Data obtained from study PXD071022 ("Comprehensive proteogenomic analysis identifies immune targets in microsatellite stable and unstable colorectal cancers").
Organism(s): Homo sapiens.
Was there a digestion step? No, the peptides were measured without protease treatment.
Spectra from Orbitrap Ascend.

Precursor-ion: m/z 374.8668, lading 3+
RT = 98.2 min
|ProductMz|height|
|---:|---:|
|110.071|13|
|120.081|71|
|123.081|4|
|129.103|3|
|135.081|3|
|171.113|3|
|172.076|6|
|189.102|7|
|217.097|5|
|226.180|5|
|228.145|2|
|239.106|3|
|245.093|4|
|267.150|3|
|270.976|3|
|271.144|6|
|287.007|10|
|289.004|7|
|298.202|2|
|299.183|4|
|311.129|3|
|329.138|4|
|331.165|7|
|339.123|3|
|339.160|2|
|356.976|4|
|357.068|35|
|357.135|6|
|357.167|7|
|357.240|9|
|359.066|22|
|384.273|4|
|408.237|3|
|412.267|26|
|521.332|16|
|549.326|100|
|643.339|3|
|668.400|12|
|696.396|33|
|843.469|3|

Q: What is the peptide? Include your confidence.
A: RAALHFFNF
Probability: 99%

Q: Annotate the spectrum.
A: 549.33: b5; 120.08: imm F; 696.40: b6; 412.27: b4; 521.33: a5; 110.07: imm H; 668.40: a6; 299.18: b3; 384.27: a4; 843.47: b7; 228.15: b2

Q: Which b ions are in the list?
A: b2, b3, b4, b5, b6 and b7.

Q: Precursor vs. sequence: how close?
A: Taking 374.8663 as the calculated m/z, the error equals +1.4 ppm.

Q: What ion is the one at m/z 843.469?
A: The m/z 843.469 peak is b7, meaning the first 7 residues (RAALHFF), charge 1+.